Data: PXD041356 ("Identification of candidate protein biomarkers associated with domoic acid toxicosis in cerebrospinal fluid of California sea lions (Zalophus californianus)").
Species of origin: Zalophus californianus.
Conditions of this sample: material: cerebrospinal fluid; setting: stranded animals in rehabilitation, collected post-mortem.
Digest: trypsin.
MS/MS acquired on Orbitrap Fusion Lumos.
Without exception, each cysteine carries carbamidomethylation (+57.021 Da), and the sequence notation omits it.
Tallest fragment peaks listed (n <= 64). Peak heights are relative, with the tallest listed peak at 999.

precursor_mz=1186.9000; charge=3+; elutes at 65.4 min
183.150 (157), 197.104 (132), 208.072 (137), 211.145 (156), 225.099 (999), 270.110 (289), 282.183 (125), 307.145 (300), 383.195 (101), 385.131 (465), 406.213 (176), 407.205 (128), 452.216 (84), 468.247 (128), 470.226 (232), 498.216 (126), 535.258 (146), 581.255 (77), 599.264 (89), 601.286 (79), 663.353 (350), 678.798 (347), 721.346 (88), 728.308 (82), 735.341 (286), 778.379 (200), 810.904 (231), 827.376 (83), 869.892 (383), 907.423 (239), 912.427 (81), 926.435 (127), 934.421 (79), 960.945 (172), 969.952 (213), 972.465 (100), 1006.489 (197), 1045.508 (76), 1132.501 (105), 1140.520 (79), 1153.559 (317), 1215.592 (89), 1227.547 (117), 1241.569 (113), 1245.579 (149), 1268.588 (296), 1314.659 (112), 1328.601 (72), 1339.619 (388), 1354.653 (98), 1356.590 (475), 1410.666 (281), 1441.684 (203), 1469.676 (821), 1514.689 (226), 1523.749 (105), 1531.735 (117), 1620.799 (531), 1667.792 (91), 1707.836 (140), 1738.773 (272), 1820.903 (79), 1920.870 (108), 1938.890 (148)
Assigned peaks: 183.150 (int. LP-28), 197.104 (a2), 211.145 (int. LP), 225.099 (b2), 270.110 (int. PGD), 282.183 (int. PLA), 307.145 (y2), 383.195 (int. LPGD), 385.131 (b3), 406.213 (y3), 468.247 (int. PLAAD), 470.226 (int. PGDLS), 498.216 (b4), 535.258 (y4), 581.255 (b5-18), 599.264 (b5), 663.353 (y5), 678.798 (b11^2), 728.308 (b6), 735.341 (b12^2), 778.379 (y6), 810.904 (y14^2), 827.376 (b7), 869.892 (b15^2), 907.423 (y7), 926.435 (b16^2), 960.945 (b17-18^2), 969.952 (b17^2), 1006.489 (y8), 1045.508 (y19^2), 1153.559 (y9), 1227.547 (b10), 1268.588 (y10), 1328.601 (a11), 1339.619 (y11), 1356.590 (b11), 1410.666 (y12), 1441.684 (a12), 1469.676 (b12), 1523.749 (y13), 1620.799 (y14), 1667.792 (y29^2), 1707.836 (y15), 1738.773 (b15), 1820.903 (y16), 1920.870 (b17-18), 1938.890 (b17)
Potential peptides:
- SHCLTEVERDELPGDLSPLAADFVEDKEVCK (prob. 0.99)
PTMs: only the fixed ones
Calculated mass: 3557.6654 Da
Bonds covered: 24 of 30
Protein's organism: Zalophus californianus
Neutral mass: 3557.678 Da